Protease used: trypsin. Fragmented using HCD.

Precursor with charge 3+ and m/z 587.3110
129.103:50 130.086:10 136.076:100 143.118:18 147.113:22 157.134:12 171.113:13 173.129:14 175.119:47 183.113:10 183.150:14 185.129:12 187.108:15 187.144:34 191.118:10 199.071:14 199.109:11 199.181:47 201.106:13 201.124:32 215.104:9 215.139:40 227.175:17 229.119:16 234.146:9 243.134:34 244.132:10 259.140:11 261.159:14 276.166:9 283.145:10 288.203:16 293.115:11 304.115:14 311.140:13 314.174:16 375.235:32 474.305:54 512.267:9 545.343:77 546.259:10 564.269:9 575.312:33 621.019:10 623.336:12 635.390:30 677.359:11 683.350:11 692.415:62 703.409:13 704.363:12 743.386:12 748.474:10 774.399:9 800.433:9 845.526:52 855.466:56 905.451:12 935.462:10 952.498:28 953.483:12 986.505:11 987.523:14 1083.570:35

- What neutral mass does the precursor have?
  The value is 1758.911 Da, the product of (m/z − 1.00728) and 3.

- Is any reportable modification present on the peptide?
  Negative.

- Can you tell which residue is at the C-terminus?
  R (arginine).

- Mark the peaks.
  - imm(Y), 136.076
- internal-AV-CO, 143.118
- internal-AV, 171.113
- internal-VT-CO, 173.129
- y1, 175.119
- internal-VT-H2O, 183.113
- internal-LT-CO, 187.144
- a2, 199.181
- internal-VT, 201.124
- internal-LT, 215.139
- b2, 227.175
- y2-NH3, 259.140
- y2, 276.166
- internal-YF-CO, 283.145
- internal-TSD, 304.115
- internal-YF, 311.140
- y3, 375.235
- y4, 474.305
- b5-H2O, 512.267
- y5, 545.343
- b6, 677.359
- y6, 692.415
- b7, 774.399
- y7, 855.466
- b8, 905.451
- y8, 986.505
- y9, 1083.570

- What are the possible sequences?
  ILTSDFPMYFAVVTR
Confidence: almost certain, 99%
Competing matches: none found

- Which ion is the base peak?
  The signal at m/z 136.076 is annotated imm(Y): the immonium ion of tyrosine.

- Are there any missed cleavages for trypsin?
  Zero.

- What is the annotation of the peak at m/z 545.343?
  m/z 545.343 is due to y5, that is, the last 5 residues (AVVTR), charge 1+.